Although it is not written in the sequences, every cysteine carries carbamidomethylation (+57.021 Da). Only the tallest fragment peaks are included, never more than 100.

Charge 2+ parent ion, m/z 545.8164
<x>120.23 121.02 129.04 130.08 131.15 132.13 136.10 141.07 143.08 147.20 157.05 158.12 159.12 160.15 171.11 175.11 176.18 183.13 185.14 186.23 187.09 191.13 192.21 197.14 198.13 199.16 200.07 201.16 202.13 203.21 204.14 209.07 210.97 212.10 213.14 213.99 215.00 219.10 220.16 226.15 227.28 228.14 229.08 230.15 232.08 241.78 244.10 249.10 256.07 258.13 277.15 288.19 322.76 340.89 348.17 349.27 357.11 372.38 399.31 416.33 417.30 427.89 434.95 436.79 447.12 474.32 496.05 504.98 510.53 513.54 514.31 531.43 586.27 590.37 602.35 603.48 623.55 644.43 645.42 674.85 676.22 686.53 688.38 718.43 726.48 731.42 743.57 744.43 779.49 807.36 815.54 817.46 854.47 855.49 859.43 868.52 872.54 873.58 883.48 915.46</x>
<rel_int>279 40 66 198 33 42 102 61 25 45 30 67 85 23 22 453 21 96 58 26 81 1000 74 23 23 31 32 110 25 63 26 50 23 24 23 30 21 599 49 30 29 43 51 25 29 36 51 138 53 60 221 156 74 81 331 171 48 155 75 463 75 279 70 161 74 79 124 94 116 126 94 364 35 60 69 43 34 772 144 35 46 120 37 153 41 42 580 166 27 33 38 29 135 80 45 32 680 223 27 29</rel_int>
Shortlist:
* AFEVLDKLR	0.99
Modifications: none
Elemental formula: C50H83N13O14
Explained intensity: 62%
Bond coverage: 8 of 8
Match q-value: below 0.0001
Organism: Mycolicibacterium smegmatis
Fragment ions: 175.11 is y1, 288.19 is y2, 416.33 is y3, 531.43 is y4, 644.43 is y5, 743.57 is y6, 372.38 is y6²⁺, 872.54 is y7, 436.79 is y7²⁺, 510.53 is y8²⁺, 219.10 is b2, 348.17 is b3, 158.12 is y1-NH3, 399.31 is y3-NH3, 726.48 is y6-NH3, 427.89 is y7-H2O²⁺, 201.16 is b2-H2O, 191.13 is a2, 120.23 is imm F, 417.30 is y3+i, 645.42 is y5+i, 744.43 is y6+i, 873.58 is y7+i

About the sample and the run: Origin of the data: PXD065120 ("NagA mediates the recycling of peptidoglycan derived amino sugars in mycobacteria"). This sample is of Mycolicibacterium smegmatis origin. Sample details: material: whole cells; medium: Middlebrook 7H9; time: mid-exponential phase (OD600 0.8); genotype: wild type. The enzyme used for digestion was trypsin. The spectra were recorded on Orbitrap Fusion. Fragment tolerance: 0.5 m/z.